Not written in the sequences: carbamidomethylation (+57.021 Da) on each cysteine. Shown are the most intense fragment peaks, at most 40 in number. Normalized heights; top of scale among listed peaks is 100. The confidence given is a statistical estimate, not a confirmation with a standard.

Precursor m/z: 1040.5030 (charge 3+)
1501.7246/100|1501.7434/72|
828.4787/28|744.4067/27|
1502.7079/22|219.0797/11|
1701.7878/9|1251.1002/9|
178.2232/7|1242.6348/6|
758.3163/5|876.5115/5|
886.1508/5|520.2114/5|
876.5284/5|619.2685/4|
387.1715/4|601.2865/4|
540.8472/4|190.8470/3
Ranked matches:
1) M[+15.9949]ASVDVGSNNQVTVTVPNSESSGVPHTVYK [about even]
Observed mass: 3118.487 Da
Fragment matches:
b2	219.0797
b4-H2O	387.1715
b5	520.2114
b6	619.2685
y6	744.4067
y24(2+)	1251.1002
y14	1501.7246
b15-NH3	1502.7079

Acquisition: The sample was sourced from Drosophila melanogaster. S2 nuclear extract immunoprecipitated with antibody-coupled protein A Sepharose, SDS elution, TCA precipitation, SDC reduction/alkylation, trypsin digestion, SDB-RPS StageTip cleanup; nanoLC C18 reverse phase, Orbitrap Fusion Lumos, DDA with HCD. The protease here was trypsin. Data were collected on Orbitrap Fusion Lumos.